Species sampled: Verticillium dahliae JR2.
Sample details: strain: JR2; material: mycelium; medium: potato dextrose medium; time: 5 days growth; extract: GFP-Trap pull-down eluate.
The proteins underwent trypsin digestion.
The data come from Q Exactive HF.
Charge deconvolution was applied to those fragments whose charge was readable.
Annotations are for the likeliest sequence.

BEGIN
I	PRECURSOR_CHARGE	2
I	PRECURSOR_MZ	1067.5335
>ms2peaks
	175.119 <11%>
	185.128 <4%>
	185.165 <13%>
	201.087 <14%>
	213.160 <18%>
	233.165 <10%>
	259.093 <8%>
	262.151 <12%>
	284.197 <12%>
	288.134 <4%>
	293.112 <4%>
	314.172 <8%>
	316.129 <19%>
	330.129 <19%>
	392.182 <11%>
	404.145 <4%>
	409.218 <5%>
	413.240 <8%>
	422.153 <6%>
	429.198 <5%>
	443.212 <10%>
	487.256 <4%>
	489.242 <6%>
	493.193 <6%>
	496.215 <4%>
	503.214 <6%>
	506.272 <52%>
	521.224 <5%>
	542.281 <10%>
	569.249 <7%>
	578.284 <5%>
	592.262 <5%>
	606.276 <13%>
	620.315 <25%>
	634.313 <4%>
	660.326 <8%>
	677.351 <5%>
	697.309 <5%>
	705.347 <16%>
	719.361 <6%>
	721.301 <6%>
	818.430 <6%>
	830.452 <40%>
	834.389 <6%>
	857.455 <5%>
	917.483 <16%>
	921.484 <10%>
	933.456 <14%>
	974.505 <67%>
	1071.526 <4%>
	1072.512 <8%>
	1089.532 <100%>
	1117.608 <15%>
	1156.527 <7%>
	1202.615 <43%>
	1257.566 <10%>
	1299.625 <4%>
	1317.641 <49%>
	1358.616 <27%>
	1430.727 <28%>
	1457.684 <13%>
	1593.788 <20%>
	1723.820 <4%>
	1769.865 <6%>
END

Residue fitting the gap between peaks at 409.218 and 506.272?
The separation is 97.054, consistent with proline (P) at residue mass 97.053.

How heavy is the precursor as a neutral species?
It is 2133.052 Da, since (m/z − 1.00728) × 2 gives that value.

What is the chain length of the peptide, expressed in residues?
It has 19 residues.

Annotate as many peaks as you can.
175.12: y(1)
185.17: a(2)
213.16: b(2)
262.15: y(2)
284.20: b(3)
314.17: internal-LAE
330.13: internal-AEE
392.18: internal-YLD
404.15: internal-EEY-H2O
409.22: y(3)
413.24: b(4)
422.15: internal-EEY
443.21: internal-LAEE
489.24: y(4)-NH3
493.19: internal-AEEY
506.27: y(4)
521.22: internal-EYLD
542.28: b(5)
620.32: y(5)
677.35: a(6)
705.35: b(6)
818.43: b(7)
830.45: y(7)
917.48: y(8)
933.46: b(8)
974.51: y(9)
1071.53: y(10)-NH3
1299.63: y(12)-NH3

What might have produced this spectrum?
VLAEEYLDINGSPINPFSR
Probability: 90%
Could also be: n/a